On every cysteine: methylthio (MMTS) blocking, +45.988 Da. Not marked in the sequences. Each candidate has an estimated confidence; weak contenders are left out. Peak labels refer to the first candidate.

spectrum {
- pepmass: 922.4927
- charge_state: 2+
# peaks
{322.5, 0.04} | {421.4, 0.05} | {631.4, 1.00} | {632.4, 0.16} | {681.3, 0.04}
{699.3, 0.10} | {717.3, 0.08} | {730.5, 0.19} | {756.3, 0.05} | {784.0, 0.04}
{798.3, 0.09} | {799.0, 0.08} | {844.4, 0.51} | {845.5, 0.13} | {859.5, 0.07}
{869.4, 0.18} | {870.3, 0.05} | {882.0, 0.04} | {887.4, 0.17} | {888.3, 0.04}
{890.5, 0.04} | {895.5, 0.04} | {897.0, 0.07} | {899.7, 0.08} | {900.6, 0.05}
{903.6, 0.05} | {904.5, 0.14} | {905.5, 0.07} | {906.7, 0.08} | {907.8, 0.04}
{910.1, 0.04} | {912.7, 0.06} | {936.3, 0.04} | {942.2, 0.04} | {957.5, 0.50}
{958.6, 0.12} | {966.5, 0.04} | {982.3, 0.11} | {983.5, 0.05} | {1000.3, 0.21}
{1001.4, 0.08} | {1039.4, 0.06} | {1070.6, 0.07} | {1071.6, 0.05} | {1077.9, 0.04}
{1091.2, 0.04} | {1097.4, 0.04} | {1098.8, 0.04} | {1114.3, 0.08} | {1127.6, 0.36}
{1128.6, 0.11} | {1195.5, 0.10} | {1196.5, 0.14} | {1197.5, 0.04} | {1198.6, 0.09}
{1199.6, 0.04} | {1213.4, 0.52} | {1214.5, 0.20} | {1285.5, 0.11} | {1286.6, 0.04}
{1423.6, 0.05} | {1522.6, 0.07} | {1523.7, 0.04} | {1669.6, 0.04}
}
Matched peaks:
y3	421.4
y5	631.4
y6	730.5
y7	844.4
y8	957.5
y9	1070.6
y10	1127.6
y11	1198.6
y12	1285.5
y14^2	798.3
b6	717.3
b8	887.4
b9	1000.3
b10	1114.3
b11	1213.4
b13	1423.6
b14	1522.6
b15	1669.6
b6-H2O	699.3
b7-H2O	756.3
b8-H2O	869.4
b9-H2O	982.3
b10-NH3	1097.4
b11-H2O	1195.5
b11-NH3	1196.5
y5 isotope	632.4
y7 isotope	845.5
b8-H2O isotope	870.3
b8 isotope	888.3
y8 isotope	958.6
b9-H2O isotope	983.5
b9 isotope	1001.4
y9 isotope	1071.6
y10 isotope	1128.6
b11-NH3 isotope	1197.5
y11 isotope	1199.6
b11 isotope	1214.5
y12 isotope	1286.6
b14 isotope	1523.7
Peptide: TFYM(ox)SAGLINVPIVFR, 0.99
Modified residues: oxidation on M4; Explained intensity: 82%; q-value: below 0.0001; Neutral mass: 1842.971 Da; Residues whose order the peaks leave open: T1-F2, Y3-M4, P12-I13

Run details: Sample species: Bemisia tabaci. Sample conditions: material: whole adult insects; medium: cotton seedlings. Peptides were produced with trypsin as the protease. Spectra from LTQ Orbitrap Velos. Fragment masses are of low resolution, good to about 0.5 m/z.